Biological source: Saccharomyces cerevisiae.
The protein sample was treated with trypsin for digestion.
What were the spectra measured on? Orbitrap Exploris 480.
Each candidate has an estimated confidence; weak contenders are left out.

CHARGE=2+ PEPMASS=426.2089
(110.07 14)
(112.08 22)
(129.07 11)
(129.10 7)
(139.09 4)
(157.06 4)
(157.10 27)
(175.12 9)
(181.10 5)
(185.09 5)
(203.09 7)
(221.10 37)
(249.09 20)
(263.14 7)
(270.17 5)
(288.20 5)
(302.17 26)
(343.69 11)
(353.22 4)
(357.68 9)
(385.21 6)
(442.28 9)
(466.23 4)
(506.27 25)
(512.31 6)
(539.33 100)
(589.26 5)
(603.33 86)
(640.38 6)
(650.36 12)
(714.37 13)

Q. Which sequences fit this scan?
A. M[Oxidation]TPAM[Oxidation]IR - 99%

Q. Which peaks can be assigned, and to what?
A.
mz,ion
175.12,y1 +R
288.20,y2 +I
506.27,y4 +AM[Oxidation]
603.33,y5 +P
302.17,y5(2+)
249.09,b2 +M[Oxidation]T
442.28,y4-CH4SO
539.33,y5-CH4SO
270.17,y5-CH4SO(2+)
640.38,y6-CH4SO
343.69,y6-H2O(2+)
185.09,b2-CH4SO
221.10,a2